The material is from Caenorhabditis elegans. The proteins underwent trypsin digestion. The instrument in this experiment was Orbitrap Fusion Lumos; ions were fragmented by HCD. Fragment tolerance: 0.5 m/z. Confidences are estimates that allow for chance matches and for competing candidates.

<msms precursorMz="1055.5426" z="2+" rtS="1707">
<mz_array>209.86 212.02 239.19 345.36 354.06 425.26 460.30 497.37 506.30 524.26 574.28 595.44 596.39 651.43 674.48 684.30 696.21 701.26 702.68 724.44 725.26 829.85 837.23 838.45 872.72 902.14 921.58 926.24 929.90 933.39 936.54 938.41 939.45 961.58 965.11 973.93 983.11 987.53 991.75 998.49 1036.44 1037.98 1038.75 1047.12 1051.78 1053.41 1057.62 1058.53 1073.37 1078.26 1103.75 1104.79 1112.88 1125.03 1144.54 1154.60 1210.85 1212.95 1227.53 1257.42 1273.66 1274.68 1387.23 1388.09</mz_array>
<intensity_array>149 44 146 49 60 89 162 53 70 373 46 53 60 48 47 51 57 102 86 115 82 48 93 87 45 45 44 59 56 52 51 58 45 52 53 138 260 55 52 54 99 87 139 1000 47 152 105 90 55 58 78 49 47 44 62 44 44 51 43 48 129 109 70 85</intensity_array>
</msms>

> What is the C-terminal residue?
It is lysine (K).

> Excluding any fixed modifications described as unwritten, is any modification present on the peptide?
No, nothing to report.

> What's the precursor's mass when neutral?
Neutral mass = 2 × (m/z − 1.00728) = 2109.071 Da.

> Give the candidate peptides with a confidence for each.
HTDAVAELTDQLDQLNKAK (secure)

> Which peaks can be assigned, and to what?
b5 524.26
y4 460.30
b10 1053.41
b2 239.19
y11 1273.66
b7 724.44
y11 isotope 1274.68
y9 1057.62
y6 701.26
b8 837.23
b4 425.26
b5-H2O 506.30
b3 354.06
b9 938.41
b6 595.44
y17++ 936.54
y10-H2O 1154.60